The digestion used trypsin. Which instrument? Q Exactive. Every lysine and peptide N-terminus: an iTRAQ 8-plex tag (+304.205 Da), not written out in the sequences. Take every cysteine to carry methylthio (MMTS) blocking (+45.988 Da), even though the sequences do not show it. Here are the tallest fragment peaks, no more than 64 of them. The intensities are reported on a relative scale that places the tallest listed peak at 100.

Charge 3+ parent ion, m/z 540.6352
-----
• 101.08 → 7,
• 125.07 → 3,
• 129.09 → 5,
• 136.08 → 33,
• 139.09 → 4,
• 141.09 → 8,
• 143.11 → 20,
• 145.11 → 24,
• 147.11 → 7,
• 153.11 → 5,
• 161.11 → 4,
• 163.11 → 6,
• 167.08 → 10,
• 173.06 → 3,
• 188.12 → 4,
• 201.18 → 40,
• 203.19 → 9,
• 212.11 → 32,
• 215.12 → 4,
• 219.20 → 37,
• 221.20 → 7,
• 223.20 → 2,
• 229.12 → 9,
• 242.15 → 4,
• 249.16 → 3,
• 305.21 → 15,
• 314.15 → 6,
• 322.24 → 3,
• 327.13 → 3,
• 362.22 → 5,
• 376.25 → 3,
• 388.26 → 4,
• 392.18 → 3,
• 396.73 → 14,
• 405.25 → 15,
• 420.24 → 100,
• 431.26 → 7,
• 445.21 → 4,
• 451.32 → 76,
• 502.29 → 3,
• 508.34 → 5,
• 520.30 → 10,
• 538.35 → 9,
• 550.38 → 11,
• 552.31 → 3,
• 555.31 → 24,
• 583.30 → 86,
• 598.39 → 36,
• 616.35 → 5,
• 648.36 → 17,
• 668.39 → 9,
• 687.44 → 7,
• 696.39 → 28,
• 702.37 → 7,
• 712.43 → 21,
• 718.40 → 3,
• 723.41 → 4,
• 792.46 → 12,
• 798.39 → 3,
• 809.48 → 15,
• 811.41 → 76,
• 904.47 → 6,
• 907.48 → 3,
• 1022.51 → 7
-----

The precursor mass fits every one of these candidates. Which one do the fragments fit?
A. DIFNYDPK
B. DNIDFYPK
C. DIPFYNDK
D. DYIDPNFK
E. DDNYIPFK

Best fit: D

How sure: firm
Peak labels: 451.32 y1+ | 598.39 y2+ | 712.43 y3+ | 809.48 y4+ | 405.25 y4++ | 420.24 b1+ | 583.30 b2+ | 696.39 b3+ | 811.41 b4+ | 1022.51 b6+ | 792.46 y4-NH3+ | 396.73 y4-NH3++ | 907.48 y5-NH3+ | 555.31 a2+ | 668.39 a3+ | 212.11 internal PN | 229.12 internal ID | 327.13 internal DPN | 392.18 internal YID | 305.21 tag ion